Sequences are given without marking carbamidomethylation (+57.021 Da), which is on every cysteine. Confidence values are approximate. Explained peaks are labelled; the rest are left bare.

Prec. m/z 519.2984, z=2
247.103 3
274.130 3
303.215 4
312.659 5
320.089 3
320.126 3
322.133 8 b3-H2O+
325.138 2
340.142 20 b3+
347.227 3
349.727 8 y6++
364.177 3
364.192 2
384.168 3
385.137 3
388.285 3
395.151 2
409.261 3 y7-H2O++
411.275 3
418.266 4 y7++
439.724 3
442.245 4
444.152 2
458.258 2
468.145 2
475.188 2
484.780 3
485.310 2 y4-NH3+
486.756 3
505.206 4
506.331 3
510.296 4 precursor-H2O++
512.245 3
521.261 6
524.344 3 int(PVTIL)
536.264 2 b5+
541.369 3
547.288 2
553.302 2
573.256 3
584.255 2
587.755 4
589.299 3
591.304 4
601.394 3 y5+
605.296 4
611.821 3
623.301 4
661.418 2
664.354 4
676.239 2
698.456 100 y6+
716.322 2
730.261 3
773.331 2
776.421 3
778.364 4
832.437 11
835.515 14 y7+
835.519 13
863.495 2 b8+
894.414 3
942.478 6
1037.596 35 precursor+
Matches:
* AMHPVTILR - 99%
Chemical formula: C46H80N14O11S
Theoretical neutral mass: 1036.5852 Da
Intensity explained: 54%
Residues the ladder does not order: A1-M2, T6-L8

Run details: Sampled organism(s): Flavobacterium johnsoniae. Conditions of this sample: medium: CYE medium. The proteins were cleaved with trypsin. The instrument used was timsTOF Pro.